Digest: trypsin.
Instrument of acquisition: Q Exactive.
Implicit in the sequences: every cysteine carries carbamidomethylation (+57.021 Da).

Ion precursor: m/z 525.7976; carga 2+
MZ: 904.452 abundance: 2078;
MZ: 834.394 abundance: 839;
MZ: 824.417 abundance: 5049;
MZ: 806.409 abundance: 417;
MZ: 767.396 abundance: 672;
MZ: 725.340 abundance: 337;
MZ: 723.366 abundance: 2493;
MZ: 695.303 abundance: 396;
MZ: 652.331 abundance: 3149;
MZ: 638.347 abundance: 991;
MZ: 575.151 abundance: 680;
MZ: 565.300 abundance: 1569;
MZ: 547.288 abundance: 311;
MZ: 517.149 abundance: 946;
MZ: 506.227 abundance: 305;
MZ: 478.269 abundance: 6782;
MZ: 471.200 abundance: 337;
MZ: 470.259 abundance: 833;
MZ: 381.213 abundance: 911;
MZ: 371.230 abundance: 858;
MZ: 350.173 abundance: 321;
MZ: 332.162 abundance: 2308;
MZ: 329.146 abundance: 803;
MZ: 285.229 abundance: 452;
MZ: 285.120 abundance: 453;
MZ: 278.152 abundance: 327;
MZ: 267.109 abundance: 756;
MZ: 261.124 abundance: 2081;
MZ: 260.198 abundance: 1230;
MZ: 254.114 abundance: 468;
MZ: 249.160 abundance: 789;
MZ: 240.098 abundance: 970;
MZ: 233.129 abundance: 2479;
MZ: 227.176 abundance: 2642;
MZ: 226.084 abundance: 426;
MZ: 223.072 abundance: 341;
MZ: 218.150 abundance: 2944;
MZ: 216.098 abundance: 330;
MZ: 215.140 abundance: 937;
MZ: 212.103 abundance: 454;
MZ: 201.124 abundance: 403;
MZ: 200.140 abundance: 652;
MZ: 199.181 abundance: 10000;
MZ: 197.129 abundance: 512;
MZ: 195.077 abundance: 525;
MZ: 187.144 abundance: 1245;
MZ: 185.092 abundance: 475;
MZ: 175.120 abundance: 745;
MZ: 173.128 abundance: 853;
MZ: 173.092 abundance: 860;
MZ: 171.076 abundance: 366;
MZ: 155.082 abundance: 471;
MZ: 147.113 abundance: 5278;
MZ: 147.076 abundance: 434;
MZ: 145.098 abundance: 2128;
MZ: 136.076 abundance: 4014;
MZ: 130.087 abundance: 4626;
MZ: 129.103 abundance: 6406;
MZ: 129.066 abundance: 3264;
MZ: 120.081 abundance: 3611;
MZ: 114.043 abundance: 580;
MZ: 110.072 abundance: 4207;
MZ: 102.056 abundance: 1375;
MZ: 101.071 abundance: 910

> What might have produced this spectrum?
LLTASSPYAK
Est. probability: 0.99

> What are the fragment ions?
y1: 147.113
y2: 218.150
y3: 381.213
y4: 478.269
y5: 565.300
y6: 652.331
y7: 723.366
y8: 824.417
b2: 227.176
y1-18: 129.103
y1-17: 130.087
y2-18: 200.140
y2-17: 201.124
y5-18: 547.288
y8-18: 806.409
a2: 199.181
internal TA-28: 145.098
internal TA-18: 155.082
internal TA: 173.092
internal SP: 185.092
internal LT-28: 187.144
internal LT-18: 197.129
internal LT: 215.140
internal PY-28: 233.129
internal PY: 261.124
internal PYA: 332.162
immonium Y: 136.076

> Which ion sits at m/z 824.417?
The ion at m/z 824.417 is y8, corresponding to the last 8 residues (TASSPYAK), charge 1+.

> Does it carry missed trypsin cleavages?
No, none.